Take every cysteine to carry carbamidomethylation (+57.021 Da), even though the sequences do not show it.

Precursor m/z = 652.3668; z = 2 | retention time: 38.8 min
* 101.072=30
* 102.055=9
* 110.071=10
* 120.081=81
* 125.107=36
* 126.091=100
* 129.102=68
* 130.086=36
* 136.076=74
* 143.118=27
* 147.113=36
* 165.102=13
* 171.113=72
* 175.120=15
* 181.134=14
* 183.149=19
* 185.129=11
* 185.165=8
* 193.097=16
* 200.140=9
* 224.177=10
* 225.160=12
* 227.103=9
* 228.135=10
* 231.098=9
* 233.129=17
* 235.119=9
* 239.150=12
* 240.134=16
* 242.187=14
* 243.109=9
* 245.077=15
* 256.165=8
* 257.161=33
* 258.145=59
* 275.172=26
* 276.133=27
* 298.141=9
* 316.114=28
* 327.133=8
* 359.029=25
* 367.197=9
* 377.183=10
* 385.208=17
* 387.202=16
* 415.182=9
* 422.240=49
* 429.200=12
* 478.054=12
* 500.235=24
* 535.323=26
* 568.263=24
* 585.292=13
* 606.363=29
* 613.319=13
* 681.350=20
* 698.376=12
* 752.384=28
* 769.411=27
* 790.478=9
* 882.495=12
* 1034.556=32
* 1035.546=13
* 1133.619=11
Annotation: 101.072 = Q immonium, 102.055 = E immonium, 120.081 = F immonium, 129.102 = y1-H2O, 130.086 = y1-NH3, 143.118 = a1, 147.113 = y1, 171.113 = b1, 185.129 = internal AI, 242.187 = a2, 245.077 = internal DE, 256.165 = internal AIA, 257.161 = y2-H2O, 258.145 = y2-NH3, 275.172 = y2, 276.133 = internal FQ, 316.114 = internal DEA, 367.197 = b3-H2O, 385.208 = b3, 415.182 = internal VDEA, 422.240 = y3, 429.200 = internal DEAI, 535.323 = y4, 568.263 = b5-NH3, 585.292 = b5, 606.363 = y5, 681.350 = b6-NH3, 698.376 = b6, 752.384 = b7-NH3, 769.411 = b7, 790.478 = y7, 882.495 = b8, 1034.556 = y9, 1133.619 = y10
Candidate peptides:
1. (ac)-KVDEAIALFQK | high, 99%
Modifications: acetylation on the N-terminus
Chemical formula: C60H98N14O18
Monoisotopic mass: 1302.7184 Da
Mass error: +0.5 ppm
Share of listed intensity explained: 62%
Backbone bonds with an ion: 10 of 10
Organism: Homo sapiens
Measured neutral mass: 1302.719 Da
Residues whose order the peaks leave open: none

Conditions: Sampled organism(s): Homo sapiens. Sample details: material: ejaculated spermatozoa. Peptides were produced with trypsin as the protease. Fragmentation was done with HCD.